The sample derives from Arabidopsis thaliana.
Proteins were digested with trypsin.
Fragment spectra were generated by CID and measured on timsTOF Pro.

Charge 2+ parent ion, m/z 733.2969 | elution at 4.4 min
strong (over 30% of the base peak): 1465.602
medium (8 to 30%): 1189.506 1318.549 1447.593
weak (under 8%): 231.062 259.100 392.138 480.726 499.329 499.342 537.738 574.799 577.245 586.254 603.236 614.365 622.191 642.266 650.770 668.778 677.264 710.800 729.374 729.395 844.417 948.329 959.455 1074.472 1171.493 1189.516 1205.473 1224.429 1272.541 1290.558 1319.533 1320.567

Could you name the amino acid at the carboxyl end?
E = glutamate.

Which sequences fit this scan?
LKKEDDDDDDEE
Reliability: high, 99%

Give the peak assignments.
1465.602 p | 1318.549 b11 | 1189.506 b10 | 1074.472 b9 | 586.254 b10-H2O 2+ | 729.395 b6 | 650.770 b11-H2O 2+ | 392.138 y3 | 614.365 b5 | 1224.429 y10 | 622.191 y5 | 499.329 b4 | 259.100 y2-H2O | 844.417 b7 | 959.455 b8 | 1171.493 b10-H2O | 537.738 b9 2+

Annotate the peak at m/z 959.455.
Peak at m/z 959.455, assigned b8: the first 8 residues (LKKEDDDD), charge 1+.

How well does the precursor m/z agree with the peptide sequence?
The calculated value is m/z 733.2943, and the resulting error is +3.6 ppm.

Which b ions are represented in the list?
b4, b5, b6, b7, b8, b9, b10 and b11.

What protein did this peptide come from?
Water stress and hypersensitive response domain-containing protein (AXX17_At2g41600, A0A178VUS5), residues 314 to 325.